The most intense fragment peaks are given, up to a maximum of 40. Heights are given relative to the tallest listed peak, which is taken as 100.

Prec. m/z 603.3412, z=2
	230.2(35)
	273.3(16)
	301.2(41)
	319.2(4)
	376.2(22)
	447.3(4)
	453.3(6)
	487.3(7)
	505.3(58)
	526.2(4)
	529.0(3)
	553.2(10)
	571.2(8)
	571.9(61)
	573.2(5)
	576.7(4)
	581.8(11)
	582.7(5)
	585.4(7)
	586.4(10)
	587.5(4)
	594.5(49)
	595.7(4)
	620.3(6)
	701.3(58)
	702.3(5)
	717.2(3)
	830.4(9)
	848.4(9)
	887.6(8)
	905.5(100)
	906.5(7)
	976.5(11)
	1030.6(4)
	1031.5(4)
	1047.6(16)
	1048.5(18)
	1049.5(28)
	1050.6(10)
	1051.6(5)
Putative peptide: [TMT6plex]-APSTDEK[TMT6plex] (prob. 95%)
Chemical formula: C46[13C]8H90N10[15N]2O18; Precursor error: -2.2 ppm; Explained intensity: 60%; Cleavages seen: 4 of 6; Observed mass: 1204.668 Da; Order not fixed by the main ion series: P2-T4
Ion assignments:
| m/z | ion |
|---|---|
| 273.3 | a1 |
| 301.2 | b1 |
| 376.2 | y1 |
| 453.3 | y6²⁺ |
| 487.3 | y2-H2O |
| 505.3 | y2 |
| 586.4 | b4 |
| 587.5 | b4 13C |
| 594.5 | precursor-H2O²⁺ |
| 620.3 | y3 |
| 701.3 | b5 |
| 702.3 | b5 13C |
| 830.4 | b6 |
| 887.6 | y6-H2O |
| 905.5 | y6 |
| 906.5 | y6 13C |

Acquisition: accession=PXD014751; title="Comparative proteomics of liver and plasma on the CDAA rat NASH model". The analysed material came from Rattus norvegicus. Sample conditions: strain: Han Wistar (RjHan:WI); time: 12 weeks on diet; diet: CDAA and CSAA animals mixed in one TMT plex. Peptides were produced with trypsin as the protease. Tandem mass spectra were obtained on Orbitrap Fusion Lumos by means of CID fragmentation. MS2 resolution: low (0.5 m/z tolerance).